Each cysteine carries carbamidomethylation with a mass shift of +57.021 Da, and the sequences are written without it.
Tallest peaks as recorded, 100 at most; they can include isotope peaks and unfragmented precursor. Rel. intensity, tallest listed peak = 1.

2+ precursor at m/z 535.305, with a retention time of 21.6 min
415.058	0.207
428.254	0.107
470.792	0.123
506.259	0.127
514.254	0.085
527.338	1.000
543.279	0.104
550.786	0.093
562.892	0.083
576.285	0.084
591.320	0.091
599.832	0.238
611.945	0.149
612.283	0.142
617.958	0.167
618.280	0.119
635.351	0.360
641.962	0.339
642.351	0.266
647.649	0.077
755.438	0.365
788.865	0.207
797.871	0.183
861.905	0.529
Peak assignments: 428.254 is b4+ | 470.792 is y9++ | 527.338 is y5+ | 543.279 is b5+ | 642.351 is y6+ | 755.438 is y7+
Top hit: EGKLDPVVGR
Probability: 0.70
Other possibilities: other, probability 0.30
Neutral mass: 1068.595 Da

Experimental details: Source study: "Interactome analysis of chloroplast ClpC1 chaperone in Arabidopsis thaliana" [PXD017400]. Species of origin: Arabidopsis thaliana. Sample details: material: rosette leaf, StrepTactin affinity eluate. Proteins were cut into peptides with trypsin. Instrument used: Q Exactive.